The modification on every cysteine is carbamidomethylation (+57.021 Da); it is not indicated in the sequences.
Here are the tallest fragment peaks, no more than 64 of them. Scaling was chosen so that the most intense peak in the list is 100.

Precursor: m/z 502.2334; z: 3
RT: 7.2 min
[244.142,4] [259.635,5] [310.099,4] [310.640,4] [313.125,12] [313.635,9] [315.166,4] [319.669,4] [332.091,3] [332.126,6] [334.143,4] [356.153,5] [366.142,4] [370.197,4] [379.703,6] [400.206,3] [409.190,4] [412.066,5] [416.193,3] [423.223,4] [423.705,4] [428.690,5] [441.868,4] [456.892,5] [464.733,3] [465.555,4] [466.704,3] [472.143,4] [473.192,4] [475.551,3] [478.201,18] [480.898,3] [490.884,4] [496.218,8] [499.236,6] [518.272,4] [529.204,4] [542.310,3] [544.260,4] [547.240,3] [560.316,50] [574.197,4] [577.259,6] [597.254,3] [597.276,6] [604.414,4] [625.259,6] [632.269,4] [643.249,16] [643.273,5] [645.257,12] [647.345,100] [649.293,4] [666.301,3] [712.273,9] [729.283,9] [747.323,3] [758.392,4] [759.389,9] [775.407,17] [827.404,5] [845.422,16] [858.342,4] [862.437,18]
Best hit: SHSPSM(ox)SQSGSQLR
Certainty: 99%
Mods: oxidation on M6
Calculated monoisotopic mass: 1503.6736 Da
Mass error: +3.2 ppm
Share of listed intensity explained: 59%
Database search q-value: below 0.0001
From protein: LIM domain only 7 (Lmo7, A0AAQ4VMW3)
Taxon: Mus musculus
Measured neutral mass: 1503.678 Da
Order not shown by the fragments: S1-S3, G10-R14
What each peak is:
[244.142,4](n/a) [259.635,5](n/a) [310.099,4](n/a) [310.640,4](n/a) [313.125,12](b6-18^2) [313.635,9](n/a) [315.166,4](y6-18^2) [319.669,4](n/a) [332.091,3](n/a) [332.126,6](int PSM(ox)) [334.143,4](n/a) [356.153,5](n/a) [366.142,4](n/a) [370.197,4](n/a) [379.703,6](n/a) [400.206,3](n/a) [409.190,4](b4) [412.066,5](n/a) [416.193,3](n/a) [423.223,4](n/a) [423.705,4](n/a) [428.690,5](n/a) [441.868,4](n/a) [456.892,5](n/a) [464.733,3](n/a) [465.555,4](n/a) [466.704,3](n/a) [472.143,4](n/a) [473.192,4](b9^2) [475.551,3](n/a) [478.201,18](b5-18) [480.898,3](precursor-64^3) [490.884,4](n/a) [496.218,8](b5) [499.236,6](n/a) [518.272,4](n/a) [529.204,4](n/a) [542.310,3](y5-18) [544.260,4](n/a) [547.240,3](n/a) [560.316,50](y5) [574.197,4](n/a) [577.259,6](n/a) [597.254,3](n/a) [597.276,6](y11^2) [604.414,4](n/a) [625.259,6](n/a) [632.269,4](n/a) [643.249,16](b6) [643.273,5](n/a) [645.257,12](n/a) [647.345,100](y6) [649.293,4](n/a) [666.301,3](n/a) [712.273,9](b7-18) [729.283,9](n/a) [747.323,3](n/a) [758.392,4](y7-17) [759.389,9](n/a) [775.407,17](y7) [827.404,5](n/a) [845.422,16](y8-17) [858.342,4](b8) [862.437,18](y8)

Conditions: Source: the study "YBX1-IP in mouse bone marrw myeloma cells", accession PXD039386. Sample species: Mus musculus. Sample details: material: bone marrow myeloma cells; treatment: immunoprecipitation with anti-YBX1 antibody; extract: YBX1 immunoprecipitate, in-gel trypsin digest. The protease here was trypsin. Fragmentation was carried out by CID, with Q Exactive HF as the instrument.